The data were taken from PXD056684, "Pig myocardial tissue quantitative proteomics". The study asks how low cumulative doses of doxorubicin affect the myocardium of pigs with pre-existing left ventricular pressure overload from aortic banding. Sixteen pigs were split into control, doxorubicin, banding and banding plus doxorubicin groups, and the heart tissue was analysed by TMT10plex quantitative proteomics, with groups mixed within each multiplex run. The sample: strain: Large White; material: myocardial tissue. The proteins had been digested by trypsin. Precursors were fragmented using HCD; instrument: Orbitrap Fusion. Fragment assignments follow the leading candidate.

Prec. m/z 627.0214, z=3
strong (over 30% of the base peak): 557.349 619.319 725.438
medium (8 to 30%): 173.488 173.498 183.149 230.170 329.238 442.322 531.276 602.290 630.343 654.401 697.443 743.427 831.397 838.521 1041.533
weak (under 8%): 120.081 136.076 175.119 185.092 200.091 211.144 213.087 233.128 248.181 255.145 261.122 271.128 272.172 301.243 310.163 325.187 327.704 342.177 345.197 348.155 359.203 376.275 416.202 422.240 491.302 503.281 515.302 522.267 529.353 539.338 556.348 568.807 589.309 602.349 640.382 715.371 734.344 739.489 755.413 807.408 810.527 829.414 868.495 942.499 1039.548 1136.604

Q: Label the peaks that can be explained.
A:
imm Y	136.076
y1	175.119
IP-28 internal	183.149
SP internal	185.092
IP internal	211.144
DP internal	213.087
whole tag	230.170
PY-28 internal	233.128
y2-17	255.145
PY internal	261.122
y2	272.172
a1	301.243
y5^2	310.163
b1	329.238
y3-17	342.177
PYS internal	348.155
y3	359.203
y7^2	416.202
b2	442.322
y4	522.267
a3	529.353
b3-18	539.338
b3	557.349
y10-18^2	568.807
y5-17	602.290
y5	619.319
b4	654.401
a5	697.443
b5	725.438
y6	734.344
a6	810.527
y7	831.397
b6	838.521
y9	1041.533
y10-18	1136.604

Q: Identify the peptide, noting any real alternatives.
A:
1. (tmt)-VLDPAIPIPDPYSPR, probability 99%
Apparently also in the isolation window: (tmt)-DWVIPPINLPENSR, charge 3, m/z 627.01; its peaks: b2 531.276, b3 630.343, y6 715.371, b4 743.427, y7 829.414, y8 942.499, y9 1039.548